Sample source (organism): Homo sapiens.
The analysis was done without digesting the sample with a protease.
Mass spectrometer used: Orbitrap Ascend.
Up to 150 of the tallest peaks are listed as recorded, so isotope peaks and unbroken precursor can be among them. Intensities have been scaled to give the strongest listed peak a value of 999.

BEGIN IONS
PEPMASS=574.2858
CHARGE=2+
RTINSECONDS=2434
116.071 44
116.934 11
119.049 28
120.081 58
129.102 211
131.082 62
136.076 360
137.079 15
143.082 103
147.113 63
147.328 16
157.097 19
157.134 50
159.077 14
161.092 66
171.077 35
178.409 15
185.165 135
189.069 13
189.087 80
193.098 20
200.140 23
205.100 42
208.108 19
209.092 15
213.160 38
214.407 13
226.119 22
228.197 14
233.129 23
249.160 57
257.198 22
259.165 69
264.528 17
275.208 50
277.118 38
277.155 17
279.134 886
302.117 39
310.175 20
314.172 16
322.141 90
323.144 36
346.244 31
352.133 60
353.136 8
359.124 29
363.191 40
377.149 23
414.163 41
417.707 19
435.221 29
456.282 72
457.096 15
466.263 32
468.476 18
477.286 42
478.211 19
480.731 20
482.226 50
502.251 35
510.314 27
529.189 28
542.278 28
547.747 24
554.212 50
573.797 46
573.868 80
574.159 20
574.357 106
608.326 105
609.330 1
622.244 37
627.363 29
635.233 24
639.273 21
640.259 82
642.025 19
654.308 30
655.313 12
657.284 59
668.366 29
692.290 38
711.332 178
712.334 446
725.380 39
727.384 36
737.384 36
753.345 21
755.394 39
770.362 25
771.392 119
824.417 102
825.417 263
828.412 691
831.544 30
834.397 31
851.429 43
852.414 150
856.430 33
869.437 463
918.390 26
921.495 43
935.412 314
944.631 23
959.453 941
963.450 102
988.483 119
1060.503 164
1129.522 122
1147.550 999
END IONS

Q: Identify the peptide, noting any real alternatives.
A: VLKDPDSNPY
Probability correct: 98%
Other contenders: nothing close

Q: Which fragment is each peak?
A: 279.134 (y2+), 869.437 (b8+), 136.076 (imm. Y), 935.412 (y8+), 852.414 (b8-NH3+), 185.165 (a2+), 456.282 (b4+), 851.429 (b8-H2O+), 414.163 (internal PDSN), 755.394 (b7+), 213.160 (b2+), 692.290 (y6+), 737.384 (b7-H2O+), 668.366 (b6+), 435.221 (b8++), 918.390 (y8-NH3+), 137.079 (imm. Y iso1)
Further peaks fit a co-eluting peptide: STMGYMMAKK (2+), giving 147.113 (y1+), 189.087 (b2+), 275.208 (y2+), 346.244 (y3+), 377.149 (b4+), 477.286 (y4+), 608.326 (y5+), 771.392 (y6+), 828.412 (y7+), 959.453 (y8+), 1060.503 (y9+)